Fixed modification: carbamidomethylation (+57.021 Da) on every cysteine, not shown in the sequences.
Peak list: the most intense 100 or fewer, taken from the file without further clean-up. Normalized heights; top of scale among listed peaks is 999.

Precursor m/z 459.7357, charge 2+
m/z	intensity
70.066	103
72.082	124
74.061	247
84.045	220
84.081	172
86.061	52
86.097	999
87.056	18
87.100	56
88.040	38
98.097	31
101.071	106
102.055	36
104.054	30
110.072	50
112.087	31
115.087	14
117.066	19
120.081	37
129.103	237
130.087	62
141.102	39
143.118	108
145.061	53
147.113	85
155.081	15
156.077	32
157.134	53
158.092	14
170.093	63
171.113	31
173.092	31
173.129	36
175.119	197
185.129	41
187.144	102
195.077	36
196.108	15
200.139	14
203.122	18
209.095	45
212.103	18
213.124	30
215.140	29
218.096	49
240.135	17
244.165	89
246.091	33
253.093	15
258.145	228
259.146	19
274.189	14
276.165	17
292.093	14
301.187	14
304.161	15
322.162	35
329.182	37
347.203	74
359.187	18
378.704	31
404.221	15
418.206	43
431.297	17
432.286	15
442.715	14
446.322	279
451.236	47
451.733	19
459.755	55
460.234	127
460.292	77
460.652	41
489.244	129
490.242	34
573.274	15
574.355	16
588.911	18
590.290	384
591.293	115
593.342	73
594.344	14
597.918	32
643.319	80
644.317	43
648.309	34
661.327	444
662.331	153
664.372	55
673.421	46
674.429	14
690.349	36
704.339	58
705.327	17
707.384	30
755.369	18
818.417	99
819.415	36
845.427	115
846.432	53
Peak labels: 175.119 (y1) | 304.161 (y2) | 418.206 (y3) | 489.244 (y4) | 590.290 (y5) | 661.327 (y6) | 145.061 (b2) | 258.145 (b3) | 329.182 (b4) | 158.092 (y1-NH3) | 643.319 (y6-H2O) | 322.162 (y6-H2O++) | 378.704 (y7-H2O++) | 240.135 (b3-H2O) | 117.066 (a2) | 301.187 (a4) | 143.118 (internal GL-CO) | 155.081 (internal AT-H2O) | 157.134 (internal LA-CO) | 171.113 (internal GL) | 173.092 (internal AT) | 185.129 (internal LA) | 74.061 (imm(T)) | 84.045 (imm(E-H2O)) | 86.097 (imm(L/I)) | 87.056 (imm(N)) | 102.055 (imm(E)) | 112.087 (imm(R-NH3)) | 87.100 (imm(L/I) 13C) | 259.146 (b3 13C) | 591.293 (y5 13C) | 644.317 (y6-H2O 13C) | 662.331 (y6 13C)
Suggested sequence: SGLATANER (99%)
Chemical formula: C36H63N13O15
Precursor error: +0.2 ppm
Intensity explained: 53%
Bonds covered: 7 of 8
Protein match: Enoyl-CoA hydratase (WI38_18065, A0A102L7S3)
Protein positions: 35-43
Stretches of unproven order: S1-G2

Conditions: Organism of origin: Burkholderia sp. H5.7(2011). Two Burkholderia strains isolated from uranium-contaminated soil were grown in microcosms with or without uranyl nitrate to study how they cope with uranium stress. Cell proteomes from treated and untreated cultures at day 1, the time of maximum uranium depletion, were compared by label-free shotgun proteomics alongside genome sequencing. Experimental condition: strain: SRS-46; genome: SAMN08567954; material: cells; treatment: untreated (no uranium); dose: 0 µM uranium; time: 1 day; medium: 4 M medium with 0.04% yeast extract. Proteins were subjected to digestion with trypsin. Data were collected on Q Exactive.